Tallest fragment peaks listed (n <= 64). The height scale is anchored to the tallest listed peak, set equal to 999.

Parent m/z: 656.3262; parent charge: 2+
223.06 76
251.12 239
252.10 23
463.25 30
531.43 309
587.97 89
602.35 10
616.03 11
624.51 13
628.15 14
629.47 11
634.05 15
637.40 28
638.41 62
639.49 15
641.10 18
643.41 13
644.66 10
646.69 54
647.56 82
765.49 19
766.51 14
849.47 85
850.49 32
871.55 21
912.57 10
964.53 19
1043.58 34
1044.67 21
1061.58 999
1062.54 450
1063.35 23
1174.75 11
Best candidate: HLPN(+0.98)GGTGALSMR
Estimated probability: 90%
Modified residues: deamidation on N4
Molecular formula: C54H90N18O18S
Mass error: -1.7 ppm
Cleavages seen: 3 of 12
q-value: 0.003
Precursor neutral mass: 1310.638 Da
Peak annotations:
849.47	y9
1061.58	y11 +PN(+0.98)
531.43	y11++
587.97	y12++ +L
251.12	b2 +HL
463.25	b4 +PN(+0.98)
1043.58	y11-H2O
223.06	a2
647.56	parent-H2O++
850.49	y9 13C
1044.67	y11-H2O 13C
1062.54	y11 13C

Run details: The protein sample was treated with trypsin for digestion. How were the spectra acquired? On LTQ Orbitrap Velos, using CID. The fragment scans are low resolution (about ±0.5 m/z).